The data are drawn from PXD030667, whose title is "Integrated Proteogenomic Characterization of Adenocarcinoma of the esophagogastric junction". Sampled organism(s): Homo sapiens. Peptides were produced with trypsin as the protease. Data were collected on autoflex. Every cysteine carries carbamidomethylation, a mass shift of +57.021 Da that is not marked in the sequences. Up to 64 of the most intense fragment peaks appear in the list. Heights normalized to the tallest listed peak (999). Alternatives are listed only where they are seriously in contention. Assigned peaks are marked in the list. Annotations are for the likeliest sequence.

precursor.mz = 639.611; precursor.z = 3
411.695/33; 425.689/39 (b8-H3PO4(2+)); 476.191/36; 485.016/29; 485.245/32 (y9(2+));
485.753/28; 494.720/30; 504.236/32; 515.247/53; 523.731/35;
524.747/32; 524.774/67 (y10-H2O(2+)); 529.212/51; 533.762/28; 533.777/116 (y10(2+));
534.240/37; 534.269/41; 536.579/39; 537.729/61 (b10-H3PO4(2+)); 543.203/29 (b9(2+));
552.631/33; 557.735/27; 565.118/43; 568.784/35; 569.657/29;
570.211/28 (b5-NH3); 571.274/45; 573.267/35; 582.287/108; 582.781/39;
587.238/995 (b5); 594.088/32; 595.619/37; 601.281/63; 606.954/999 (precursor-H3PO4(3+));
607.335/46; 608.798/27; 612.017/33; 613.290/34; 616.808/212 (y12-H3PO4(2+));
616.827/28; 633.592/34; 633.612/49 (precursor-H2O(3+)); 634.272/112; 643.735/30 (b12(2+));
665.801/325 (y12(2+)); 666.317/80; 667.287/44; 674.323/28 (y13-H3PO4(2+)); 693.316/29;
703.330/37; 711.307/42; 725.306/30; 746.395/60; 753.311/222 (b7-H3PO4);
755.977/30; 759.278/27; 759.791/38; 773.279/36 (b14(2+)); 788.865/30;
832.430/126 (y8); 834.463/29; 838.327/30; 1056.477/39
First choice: REEGDPS[Phospho]PHSGGVCKPK (high, 99%)
Modified residues: phosphorylation on S7
Elemental formula: C75H122N25O30PS
Intensity explained: 64%
Cleavages seen: 6 of 16
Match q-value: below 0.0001
Protein match: Nuclear receptor corepressor 1 (NCOR1, O75376)
Protein positions: 2309-2325
Organism: Homo sapiens